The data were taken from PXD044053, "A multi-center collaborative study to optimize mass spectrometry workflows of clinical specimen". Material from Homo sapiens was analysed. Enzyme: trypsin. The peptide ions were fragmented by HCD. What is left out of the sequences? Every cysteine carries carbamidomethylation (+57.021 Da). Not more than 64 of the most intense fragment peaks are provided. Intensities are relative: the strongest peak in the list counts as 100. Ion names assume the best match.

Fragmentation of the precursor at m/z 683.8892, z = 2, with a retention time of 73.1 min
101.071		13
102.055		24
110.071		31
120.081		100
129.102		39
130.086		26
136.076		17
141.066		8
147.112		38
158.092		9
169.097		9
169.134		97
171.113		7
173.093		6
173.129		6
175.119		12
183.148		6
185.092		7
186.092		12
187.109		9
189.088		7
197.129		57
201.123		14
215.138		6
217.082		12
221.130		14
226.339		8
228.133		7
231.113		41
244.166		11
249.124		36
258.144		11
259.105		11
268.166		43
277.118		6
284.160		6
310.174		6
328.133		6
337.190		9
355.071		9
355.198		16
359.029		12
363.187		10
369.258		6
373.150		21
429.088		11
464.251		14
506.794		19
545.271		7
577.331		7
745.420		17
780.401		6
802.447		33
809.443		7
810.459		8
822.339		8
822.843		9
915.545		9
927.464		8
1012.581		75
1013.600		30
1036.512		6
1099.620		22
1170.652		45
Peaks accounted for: 147.112 -> y1, 244.166 -> y2, 464.251 -> y4, 577.331 -> y5, 745.420 -> y7, 802.447 -> y8, 1012.581 -> y10, 506.794 -> y10++, 1099.620 -> y11, 1170.652 -> y12, 197.129 -> b2, 268.166 -> b3, 355.198 -> b4, 129.102 -> y1-H2O, 130.086 -> y1-NH3, 284.160 -> y3-NH3, 337.190 -> b4-H2O, 169.134 -> a2, 169.097 -> int PA, 171.113 -> int VA, 185.092 -> int SP, 258.144 -> int VAS, 136.076 -> imm. Y
Peptide matches:
1) PVASPLGPALYGPK | 0.99
Theoretical neutral mass: 1365.7656 Da
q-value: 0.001
Species: Homo sapiens